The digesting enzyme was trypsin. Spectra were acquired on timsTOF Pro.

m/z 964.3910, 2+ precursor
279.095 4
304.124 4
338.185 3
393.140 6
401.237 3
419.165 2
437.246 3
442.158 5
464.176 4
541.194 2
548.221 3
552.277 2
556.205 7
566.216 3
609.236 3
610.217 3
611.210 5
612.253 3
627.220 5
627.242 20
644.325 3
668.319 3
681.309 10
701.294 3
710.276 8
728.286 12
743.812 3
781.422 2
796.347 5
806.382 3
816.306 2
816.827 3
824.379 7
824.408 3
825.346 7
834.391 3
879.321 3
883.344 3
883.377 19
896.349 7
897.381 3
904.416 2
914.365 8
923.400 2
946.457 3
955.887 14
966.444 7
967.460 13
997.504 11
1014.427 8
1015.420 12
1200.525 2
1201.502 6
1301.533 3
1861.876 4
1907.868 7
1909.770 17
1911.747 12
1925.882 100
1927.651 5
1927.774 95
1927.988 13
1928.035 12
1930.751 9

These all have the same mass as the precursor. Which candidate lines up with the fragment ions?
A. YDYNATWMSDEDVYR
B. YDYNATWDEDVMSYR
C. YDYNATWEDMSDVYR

A, which is YDYNATWMSDEDVYR.

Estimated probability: 99%
Peak identities: 338.185: y2; 437.246: y3; 552.277: y4; 681.309: y5; 796.347: y6; 883.377: y7; 1014.427: y8; 1301.533: y10; 743.812: y12++; 825.346: y13++; 279.095: b2; 442.158: b3; 556.205: b4; 627.242: b5; 728.286: b6; 914.365: b7; 816.827: y13-NH3++; 609.236: b5-H2O; 610.217: b5-NH3; 710.276: b6-H2O; 896.349: b7-H2O; 955.887: p-NH3++; 1927.774: p; 393.140: int. DYN; 464.176: int. DYNA